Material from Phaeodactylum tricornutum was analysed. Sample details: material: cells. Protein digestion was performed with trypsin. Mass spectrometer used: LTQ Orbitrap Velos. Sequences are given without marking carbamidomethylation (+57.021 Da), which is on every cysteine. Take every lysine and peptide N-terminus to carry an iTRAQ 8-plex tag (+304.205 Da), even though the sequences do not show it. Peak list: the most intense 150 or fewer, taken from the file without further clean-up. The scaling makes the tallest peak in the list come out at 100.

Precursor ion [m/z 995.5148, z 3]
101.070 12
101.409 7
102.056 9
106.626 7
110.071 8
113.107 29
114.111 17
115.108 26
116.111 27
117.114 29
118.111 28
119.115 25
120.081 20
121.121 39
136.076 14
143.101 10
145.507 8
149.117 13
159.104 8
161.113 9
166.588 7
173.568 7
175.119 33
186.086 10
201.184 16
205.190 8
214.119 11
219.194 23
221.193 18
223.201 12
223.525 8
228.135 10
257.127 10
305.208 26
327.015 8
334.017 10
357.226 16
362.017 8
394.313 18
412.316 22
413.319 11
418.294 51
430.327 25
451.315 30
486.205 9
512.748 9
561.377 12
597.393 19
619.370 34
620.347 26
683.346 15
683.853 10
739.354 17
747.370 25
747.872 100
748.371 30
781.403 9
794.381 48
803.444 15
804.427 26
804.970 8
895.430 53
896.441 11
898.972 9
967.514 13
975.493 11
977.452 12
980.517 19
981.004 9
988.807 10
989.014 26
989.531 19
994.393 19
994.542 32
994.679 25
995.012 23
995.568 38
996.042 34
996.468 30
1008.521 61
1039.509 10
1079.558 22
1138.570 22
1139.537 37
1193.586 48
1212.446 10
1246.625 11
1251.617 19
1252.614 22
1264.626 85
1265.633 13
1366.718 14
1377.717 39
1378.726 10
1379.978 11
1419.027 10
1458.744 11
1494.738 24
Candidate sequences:
#1 LSN(deam)PSYGDLNQLIANAITGTTCSLR | weak, 60%
#2 LSNPSYGDLNQ(deam)LIANAITGTTCSLR | very weak, 25%
Too few site-determining ions to place the modification firmly.
Observed mass: 2983.523 Da
Matched peaks (first sequence):
101.070  immonium Q
113.107  tag reporter
114.111  tag reporter
115.108  tag reporter
116.111  tag reporter
117.114  tag reporter
118.111  tag reporter
119.115  tag reporter
121.121  tag reporter
136.076  immonium Y
175.119  y1
186.086  internal AN
228.135  internal LN
357.226  y3-H2O
418.294  b1
620.347  b3
794.381  y7
804.427  b5
895.430  y8
896.441  y8 isotope
967.514  b6
981.004  y18++
989.531  parent-H2O+++
1008.521  y9
1079.558  y10
1139.537  b8
1193.586  y11
1246.625  y12-H2O
1252.614  b9
1264.626  y12
1265.633  y12 isotope
1377.717  y13
1378.726  y13 isotope
1494.738  b11